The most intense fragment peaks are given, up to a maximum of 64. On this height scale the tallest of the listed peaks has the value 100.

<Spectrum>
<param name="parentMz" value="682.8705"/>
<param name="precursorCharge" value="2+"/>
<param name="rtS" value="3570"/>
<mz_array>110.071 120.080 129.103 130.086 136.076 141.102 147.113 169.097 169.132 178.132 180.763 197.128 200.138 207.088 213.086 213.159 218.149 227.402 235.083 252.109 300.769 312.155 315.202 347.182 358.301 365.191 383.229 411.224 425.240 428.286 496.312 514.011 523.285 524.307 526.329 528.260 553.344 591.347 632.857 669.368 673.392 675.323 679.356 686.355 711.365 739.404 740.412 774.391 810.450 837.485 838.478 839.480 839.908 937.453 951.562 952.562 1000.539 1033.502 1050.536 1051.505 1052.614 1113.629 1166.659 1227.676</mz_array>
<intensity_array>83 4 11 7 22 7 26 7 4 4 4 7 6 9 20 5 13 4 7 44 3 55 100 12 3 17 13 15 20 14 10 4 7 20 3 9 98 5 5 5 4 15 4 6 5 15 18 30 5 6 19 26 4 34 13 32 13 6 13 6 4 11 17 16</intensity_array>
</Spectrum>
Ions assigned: y1 +K 147.113; y2 +A 218.149; y3 +P 315.202; y4 +L 428.286; y5 +Y 591.347; y7 +FV 837.485; y8 +Y 1000.539; y9 +L 1113.629; y10 +N 1227.676; b2 +HN 252.109; b3 +L 365.191; b4 +Y 528.260; b5 +F 675.323; b6 +V 774.391; b7 +Y 937.453; b8 +L 1050.536; y1-H2O 129.103; y1-NH3 130.086; y2-H2O 200.138; y6-NH3 673.392; b2-NH3 235.083; b3-H2O 347.182; b8-NH3 1033.502; int. PA-CO 141.102; int. PA 169.097; imm(H) 110.071; imm(F) 120.080; imm(Y) 136.076
Peptide: HNLYFVYLPAK (confidence 0.99)
Modifications: none
Calculated monoisotopic mass: 1363.7289 Da
Error: -1.8 ppm
Intensity explained: 52%
Backbone bonds with an ion: 10 of 10
Protein match: Mechanosensitive cation channel TMEM63A (TMEM63A, O94886)
Protein positions: 648-658
Neutral mass: 1363.726 Da

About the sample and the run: Species of origin: Homo sapiens. The protein sample was treated with trypsin for digestion. Fragment ions were generated by HCD.